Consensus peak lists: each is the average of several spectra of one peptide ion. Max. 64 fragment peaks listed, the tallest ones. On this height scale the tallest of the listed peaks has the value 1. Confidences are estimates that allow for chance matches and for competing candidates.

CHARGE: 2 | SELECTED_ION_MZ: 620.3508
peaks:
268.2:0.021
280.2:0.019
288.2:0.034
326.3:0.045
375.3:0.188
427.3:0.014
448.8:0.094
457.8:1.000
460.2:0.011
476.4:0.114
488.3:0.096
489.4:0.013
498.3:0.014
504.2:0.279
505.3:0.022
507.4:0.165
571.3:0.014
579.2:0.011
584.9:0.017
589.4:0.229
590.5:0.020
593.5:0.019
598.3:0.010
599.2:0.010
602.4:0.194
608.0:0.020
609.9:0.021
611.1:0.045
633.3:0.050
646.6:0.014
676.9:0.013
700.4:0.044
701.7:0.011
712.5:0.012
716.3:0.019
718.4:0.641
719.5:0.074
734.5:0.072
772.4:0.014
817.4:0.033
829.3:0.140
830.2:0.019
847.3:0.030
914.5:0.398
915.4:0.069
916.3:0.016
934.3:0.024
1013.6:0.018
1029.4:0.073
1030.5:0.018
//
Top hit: EPVPVETLSIR (99%)
PTMs: none
Theoretical neutral mass: 1238.6871 Da
Bond coverage: 8 of 10
Source protein: Small nuclear ribonucleoprotein Sm D1 (smd1, O42661)
Position in protein: 51-61
Residues whose order the peaks leave open: E1-P2, I10-R11
Peak identities: 288.2: y2+, 375.3: y3+, 488.3: y4+, 589.4: y5+, 718.4: y6+, 817.4: y7+, 914.5: y8+, 457.8: y8++, 507.4: y9++, 326.3: b3+, 700.4: y6-H2O+, 448.8: y8-H2O++, 504.2: b5-H2O+, 633.3: b6-H2O+, 734.5: b7-H2O+, 489.4: y4+ isotope, 590.5: y5+ isotope, 719.5: y6+ isotope, 915.4: y8+ isotope

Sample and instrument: The material is from Schizosaccharomyces pombe. For these spectra the fragmentation method was CID. Fragment masses are of low resolution, good to about 0.5 m/z.